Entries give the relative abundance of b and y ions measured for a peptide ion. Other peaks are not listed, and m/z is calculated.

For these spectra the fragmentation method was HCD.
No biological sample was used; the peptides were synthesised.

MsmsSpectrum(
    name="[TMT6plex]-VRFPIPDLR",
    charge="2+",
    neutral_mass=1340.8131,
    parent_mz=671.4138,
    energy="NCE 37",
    peaks=[(1054.625, 77, "b(7)+"), (857.488, 4, "y(7)+"), (842.545, 3, "b(5)+"), (710.420, 3, "y(6)+"), (632.408, 3, "b(3)+"), (584.358, 1, "b(8)++"), (527.816, 6, "b(7)++"), (500.283, 1, "y(4)+"), (485.340, 5, "b(2)+"), (329.239, 2, "b(1)+"), (288.203, 100, "y(2)+"), (175.119, 15, "y(1)+")]
)

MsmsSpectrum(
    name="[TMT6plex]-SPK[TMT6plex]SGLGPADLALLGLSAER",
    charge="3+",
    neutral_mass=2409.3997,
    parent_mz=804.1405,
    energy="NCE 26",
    peaks=[(1382.764, 4, "y(14)+"), (1118.651, 9, "b(19)++"), (1047.610, 13, "y(19)++"), (1042.625, 20, "y(10)+"), (975.095, 7, "b(16)++"), (929.541, 10, "y(9)+"), (918.553, 8, "b(15)++"), (890.043, 33, "b(14)++"), (858.504, 8, "y(8)+"), (833.501, 42, "b(13)++"), (776.959, 40, "b(12)++"), (745.420, 20, "y(7)+"), (741.440, 31, "b(11)++"), (684.898, 100, "b(10)++"), (663.375, 5, "y(13)++"), (632.336, 22, "y(6)+"), (627.385, 14, "b(9)++"), (575.315, 6, "y(5)+"), (543.340, 21, "b(7)++"), (514.829, 26, "b(6)++"), (462.231, 6, "y(4)+"), (458.287, 7, "b(5)++"), (375.199, 5, "y(3)+"), (317.202, 15, "b(1)+"), (175.119, 18, "y(1)+")]
)

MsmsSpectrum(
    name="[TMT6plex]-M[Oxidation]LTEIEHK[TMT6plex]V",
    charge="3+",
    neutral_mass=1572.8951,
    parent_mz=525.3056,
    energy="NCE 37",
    peaks=[(962.507, 22, "b(6)+"), (854.530, 7, "y(5)+"), (833.464, 12, "b(5)+"), (741.446, 35, "y(4)+"), (720.380, 56, "b(4)+"), (612.403, 67, "y(3)+"), (599.356, 4, "y(8)++"), (591.337, 9, "b(3)+"), (550.286, 10, "b(7)++"), (492.290, 7, "y(6)++"), (490.290, 12, "b(2)+"), (475.344, 100, "y(2)+"), (427.768, 11, "y(5)++"), (377.206, 11, "b(1)+"), (371.226, 11, "y(4)++"), (306.705, 70, "y(3)++"), (118.086, 3, "y(1)+")]
)

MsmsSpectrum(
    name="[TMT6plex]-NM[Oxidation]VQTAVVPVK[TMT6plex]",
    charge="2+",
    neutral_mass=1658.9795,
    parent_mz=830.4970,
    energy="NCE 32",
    peaks=[(1284.718, 2, "b(10)+"), (1169.745, 4, "y(9)+"), (1088.597, 24, "b(8)+"), (1070.677, 8, "y(8)+"), (989.529, 18, "b(7)+"), (942.619, 10, "y(7)+"), (890.460, 11, "b(6)+"), (841.571, 12, "y(6)+"), (819.423, 6, "b(5)+"), (770.534, 8, "y(5)+"), (718.376, 7, "b(4)+"), (671.465, 23, "y(4)+"), (590.317, 8, "b(3)+"), (572.397, 100, "y(3)+"), (491.249, 8, "b(2)+"), (475.344, 2, "y(2)+"), (376.276, 33, "y(1)+"), (344.213, 10, "b(1)+")]
)

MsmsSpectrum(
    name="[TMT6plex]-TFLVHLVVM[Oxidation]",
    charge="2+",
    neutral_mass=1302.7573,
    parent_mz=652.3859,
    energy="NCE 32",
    peaks=[(1039.650, 4, "b(7)+"), (940.582, 6, "b(6)+"), (827.498, 14, "b(5)+"), (690.439, 42, "b(4)+"), (614.333, 1, "y(5)+"), (591.370, 10, "b(3)+"), (569.863, 9, "b(8)++"), (520.329, 34, "b(7)++"), (478.286, 3, "b(2)+"), (477.274, 1, "y(4)+"), (470.795, 67, "b(6)++"), (414.252, 100, "b(5)++"), (413.746, 1, "y(7)++"), (364.190, 2, "y(3)+"), (265.122, 13, "y(2)+"), (166.053, 10, "y(1)+")]
)

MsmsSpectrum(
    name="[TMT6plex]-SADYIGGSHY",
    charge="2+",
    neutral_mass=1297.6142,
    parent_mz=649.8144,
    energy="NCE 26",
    peaks=[(1117.548, 1, "b(9)+"), (980.489, 100, "b(8)+"), (911.389, 1, "y(8)+"), (893.457, 34, "b(7)+"), (836.435, 17, "b(6)+"), (796.362, 19, "y(7)+"), (779.414, 32, "b(5)+"), (666.330, 32, "b(4)+"), (633.299, 6, "y(6)+"), (559.277, 80, "b(9)++"), (520.215, 22, "y(5)+"), (503.266, 41, "b(3)+"), (463.194, 8, "y(4)+"), (406.172, 11, "y(3)+"), (388.239, 1, "b(2)+"), (319.140, 52, "y(2)+"), (317.202, 3, "b(1)+")]
)

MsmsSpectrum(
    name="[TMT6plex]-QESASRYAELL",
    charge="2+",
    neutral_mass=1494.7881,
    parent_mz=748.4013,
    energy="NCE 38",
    peaks=[(1138.574, 28, "y(10)+"), (1009.531, 27, "y(9)+"), (922.499, 10, "y(8)+"), (851.462, 6, "y(7)+"), (732.373, 14, "b(5)+"), (682.854, 20, "b(10)++"), (645.341, 46, "b(4)+"), (626.312, 100, "b(9)++"), (574.303, 19, "b(3)+"), (561.791, 14, "b(8)++"), (526.272, 9, "b(7)++"), (487.271, 36, "b(2)+"), (444.740, 39, "b(6)++"), (358.229, 48, "b(1)+"), (245.186, 19, "y(2)+"), (132.102, 11, "y(1)+")]
)

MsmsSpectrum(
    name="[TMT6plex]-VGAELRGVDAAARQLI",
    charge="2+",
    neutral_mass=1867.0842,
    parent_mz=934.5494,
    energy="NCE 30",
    peaks=[(1282.759, 3, "y(12)+"), (1126.642, 67, "b(9)+"), (1013.574, 9, "y(10)+"), (912.546, 5, "b(7)+"), (869.002, 17, "b(15)++"), (857.484, 5, "y(8)+"), (855.525, 15, "b(6)+"), (812.460, 8, "b(14)++"), (770.434, 2, "y(15)++"), (748.431, 31, "b(13)++"), (742.457, 100, "y(7)+"), (706.404, 2, "y(13)++"), (671.420, 3, "y(6)+"), (641.883, 17, "y(12)++"), (586.340, 11, "b(4)+"), (563.825, 3, "b(9)++"), (529.346, 2, "y(4)+"), (329.239, 5, "b(1)+")]
)

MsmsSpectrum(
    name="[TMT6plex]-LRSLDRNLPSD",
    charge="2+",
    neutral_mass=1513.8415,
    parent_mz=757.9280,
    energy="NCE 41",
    peaks=[(1016.501, 22, "y(9)+"), (970.600, 5, "b(6)+"), (929.469, 7, "y(8)+"), (814.498, 100, "b(5)+"), (701.358, 77, "y(6)+"), (699.471, 15, "b(4)+"), (691.409, 20, "b(10)++"), (599.367, 12, "b(8)++"), (542.825, 33, "b(7)++"), (499.355, 15, "b(2)+"), (485.803, 28, "b(6)++"), (407.753, 47, "b(5)++"), (343.254, 13, "b(1)+"), (318.130, 73, "y(3)+"), (221.077, 17, "y(2)+")]
)

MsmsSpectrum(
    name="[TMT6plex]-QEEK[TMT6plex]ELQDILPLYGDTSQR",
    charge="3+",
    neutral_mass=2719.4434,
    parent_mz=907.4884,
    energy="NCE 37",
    peaks=[(1618.844, 1, "y(14)+"), (1505.759, 1, "y(13)+"), (1458.784, 5, "b(8)+"), (1377.701, 2, "y(12)+"), (1343.757, 1, "b(7)+"), (1262.674, 8, "y(11)+"), (1215.698, 2, "b(6)+"), (1149.590, 6, "y(10)+"), (1102.615, 5, "b(5)+"), (1036.506, 31, "y(9)+"), (1029.580, 1, "b(13)++"), (973.572, 3, "b(4)+"), (939.453, 7, "y(8)+"), (842.980, 4, "b(10)++"), (826.369, 12, "y(7)+"), (786.438, 10, "b(9)++"), (729.896, 100, "b(8)++"), (672.382, 13, "b(7)++"), (663.306, 9, "y(6)+"), (616.314, 11, "b(3)+"), (608.353, 9, "b(6)++"), (606.284, 3, "y(5)+"), (551.811, 23, "b(5)++"), (491.257, 50, "y(4)+"), (487.271, 16, "b(2)+"), (390.210, 6, "y(3)+"), (358.229, 15, "b(1)+"), (303.178, 4, "y(2)+"), (175.119, 23, "y(1)+")]
)

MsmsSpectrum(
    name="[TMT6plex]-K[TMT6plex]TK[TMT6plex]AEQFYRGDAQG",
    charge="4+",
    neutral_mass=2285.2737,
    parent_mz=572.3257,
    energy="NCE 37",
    peaks=[(1170.517, 3, "y(10)+"), (1041.475, 6, "y(9)+"), (913.416, 7, "y(8)+"), (850.434, 8, "y(13)++"), (766.348, 5, "y(7)+"), (760.974, 6, "b(7)++"), (737.755, 3, "b(13)+++"), (695.068, 20, "b(12)+++"), (687.440, 9, "b(6)++"), (671.389, 100, "b(11)+++"), (623.410, 10, "b(5)++"), (562.006, 15, "b(8)+++"), (523.370, 4, "b(3)++"), (507.652, 24, "b(7)+++"), (458.629, 31, "b(6)+++"), (415.943, 29, "b(5)+++"), (372.928, 6, "b(4)+++"), (349.249, 7, "b(3)+++"), (344.742, 3, "b(2)++"), (294.218, 8, "b(1)++"), (204.098, 6, "y(2)+")]
)

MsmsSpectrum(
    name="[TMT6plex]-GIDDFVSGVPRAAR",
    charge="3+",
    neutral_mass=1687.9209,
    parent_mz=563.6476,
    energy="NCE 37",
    peaks=[(1119.588, 1, "b(9)+"), (1020.520, 7, "b(8)+"), (963.498, 2, "b(7)+"), (912.537, 2, "y(9)+"), (876.466, 6, "b(6)+"), (813.469, 8, "y(8)+"), (777.398, 42, "b(5)+"), (757.912, 13, "b(13)++"), (726.437, 3, "y(7)+"), (722.393, 3, "b(12)++"), (701.875, 3, "y(13)++"), (686.875, 4, "b(11)++"), (645.333, 6, "y(12)++"), (630.330, 88, "b(4)+"), (587.820, 33, "y(11)++"), (570.347, 18, "y(5)+"), (530.307, 100, "y(10)++"), (515.303, 30, "b(3)+"), (456.772, 8, "y(9)++"), (407.238, 13, "y(8)++"), (400.276, 8, "b(2)+"), (363.722, 10, "y(7)++"), (335.211, 4, "y(6)++"), (317.193, 10, "y(3)+"), (287.192, 9, "b(1)+"), (285.677, 21, "y(5)++"), (246.156, 4, "y(2)+"), (175.119, 51, "y(1)+")]
)

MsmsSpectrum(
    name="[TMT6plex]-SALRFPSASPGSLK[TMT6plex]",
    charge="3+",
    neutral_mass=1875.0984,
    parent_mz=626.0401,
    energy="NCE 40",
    peaks=[(1500.837, 2, "b(13)+"), (1387.753, 4, "b(12)+"), (1300.721, 4, "b(11)+"), (1243.700, 2, "b(10)+"), (1219.688, 7, "y(10)+"), (1146.647, 14, "b(9)+"), (1072.620, 22, "y(9)+"), (1059.615, 6, "b(8)+"), (988.578, 4, "b(7)+"), (975.567, 9, "y(8)+"), (888.535, 10, "y(7)+"), (817.498, 26, "y(6)+"), (804.493, 4, "b(5)+"), (780.459, 5, "y(13)++"), (750.922, 5, "b(13)++"), (744.940, 4, "y(12)++"), (730.466, 100, "y(5)+"), (694.380, 17, "b(12)++"), (688.398, 2, "y(11)++"), (657.424, 12, "b(4)+"), (650.864, 11, "b(11)++"), (633.413, 62, "y(4)+"), (576.392, 28, "y(3)+"), (573.827, 16, "b(9)++"), (530.311, 8, "b(8)++"), (501.323, 36, "b(3)+"), (494.793, 10, "b(7)++"), (489.360, 27, "y(2)+"), (451.276, 2, "b(6)++"), (409.253, 3, "y(6)++"), (402.750, 4, "b(5)++"), (388.239, 33, "b(2)+"), (376.276, 74, "y(1)+"), (365.737, 21, "y(5)++"), (329.216, 53, "b(4)++"), (317.202, 19, "b(1)+")]
)